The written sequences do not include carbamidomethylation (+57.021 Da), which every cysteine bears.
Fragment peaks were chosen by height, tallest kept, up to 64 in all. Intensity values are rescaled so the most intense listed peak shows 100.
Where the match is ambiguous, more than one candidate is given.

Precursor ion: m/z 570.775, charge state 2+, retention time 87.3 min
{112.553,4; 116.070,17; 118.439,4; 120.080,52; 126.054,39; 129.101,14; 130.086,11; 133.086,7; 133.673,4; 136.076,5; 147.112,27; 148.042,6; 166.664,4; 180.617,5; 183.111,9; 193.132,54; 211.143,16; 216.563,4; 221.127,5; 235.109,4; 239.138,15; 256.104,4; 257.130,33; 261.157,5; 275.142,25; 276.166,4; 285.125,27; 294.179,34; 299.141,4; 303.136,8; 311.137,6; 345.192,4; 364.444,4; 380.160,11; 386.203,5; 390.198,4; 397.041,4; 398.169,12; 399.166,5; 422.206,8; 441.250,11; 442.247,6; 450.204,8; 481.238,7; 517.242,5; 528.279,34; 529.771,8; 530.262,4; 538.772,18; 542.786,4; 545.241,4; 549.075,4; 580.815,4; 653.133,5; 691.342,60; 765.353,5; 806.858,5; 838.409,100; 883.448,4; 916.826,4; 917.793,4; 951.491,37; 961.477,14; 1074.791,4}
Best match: [Acetyl]-M[Oxidation]LFYSFFK
How sure: 99%
Modifications: acetylation on the N-terminus and oxidation on M1; Chemical formula: C58H77N9O13S; Calculated monoisotopic mass: 1139.5362 Da; Explained intensity: 61%; Protein: U6 snRNA-associated Sm-like protein LSm2 (LSM2, Q9Y333); Position in protein: 1-8; Organism: Homo sapiens; Order not fixed by the main ion series: none
Annotation:
Imm-F	120.080
y1-18	129.101
y1-17	130.086
Imm-Y	136.076
y1	147.112
b2-64	239.138
internal-LF	261.157
a2	275.142
b2-18	285.125
y2	294.179
b2	303.136
internal-FY	311.137
internal-FYS-18	380.160
b3-64	386.203
internal-FYS	398.169
a3	422.206
y3	441.250
b3	450.204
y4	528.279
parent-64^2	538.772
y5	691.342
y6	838.409
y7	951.491

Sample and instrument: Sample species: Homo sapiens. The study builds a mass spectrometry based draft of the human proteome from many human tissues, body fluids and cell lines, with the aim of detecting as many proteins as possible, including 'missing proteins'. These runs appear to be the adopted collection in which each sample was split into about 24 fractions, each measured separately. Proteins were cut into peptides with trypsin. Fragmentation | HCD.